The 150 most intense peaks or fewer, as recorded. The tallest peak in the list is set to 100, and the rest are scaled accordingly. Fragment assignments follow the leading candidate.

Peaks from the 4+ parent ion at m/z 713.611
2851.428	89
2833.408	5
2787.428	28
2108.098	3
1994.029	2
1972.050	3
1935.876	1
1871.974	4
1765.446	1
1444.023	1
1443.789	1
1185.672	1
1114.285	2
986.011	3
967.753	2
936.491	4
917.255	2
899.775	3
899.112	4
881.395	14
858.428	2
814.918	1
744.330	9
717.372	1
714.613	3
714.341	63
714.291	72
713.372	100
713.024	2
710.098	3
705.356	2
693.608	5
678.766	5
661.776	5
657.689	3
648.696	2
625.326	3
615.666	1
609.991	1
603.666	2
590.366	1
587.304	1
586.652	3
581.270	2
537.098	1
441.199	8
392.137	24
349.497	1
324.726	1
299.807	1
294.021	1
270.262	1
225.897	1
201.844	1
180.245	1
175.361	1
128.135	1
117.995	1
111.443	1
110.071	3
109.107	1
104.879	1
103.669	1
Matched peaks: y4 = 581.270 | y5 = 744.330 | y6 = 881.395 | y6(2+) = 441.199 | y14 = 1994.029 | b8 = 1443.789 | b11(3+) = 586.652 | b12 = 1871.974 | b12(2+) = 936.491 | b13(2+) = 986.011 | b13(3+) = 657.689 | b14 = 2108.098 | precursor = 2851.428 | immonium H = 110.071 | tag reporter = 128.135
Sequences that fit:
* [TMT6plex]-THM[Oxidation]QDLK[TMT6plex]DVTNNVHYENYR [very likely, 90%]
Mods: a TMT 6/10/11-plex tag on the N-terminus, oxidation on M3 and a TMT 6/10/11-plex tag on K7
Observed mass: 2850.415 Da
Residues whose order the peaks leave open: T1-D5, L6-D8, V9-N11, E16-R19

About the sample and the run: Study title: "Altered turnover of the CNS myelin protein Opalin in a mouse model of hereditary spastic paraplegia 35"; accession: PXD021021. The sample was obtained from Mus musculus. The study asks how loss of fatty acid 2-hydroxylase (FA2H), the cause of spastic paraplegia 35, changes the protein make-up of central nervous system myelin. Brain myelin from wild-type and FA2H knockout mice aged 6, 13 and 17 months was compared by TMT-labelled quantitative proteomics. Sample details: material: brain myelin; mixed conditions: wild type and FA2H knockout at 6, 13 and 17 months. The protease here was trypsin. The instrument used was LTQ Orbitrap Velos. The software merged each recognised isotope cluster into one peak at charge 1.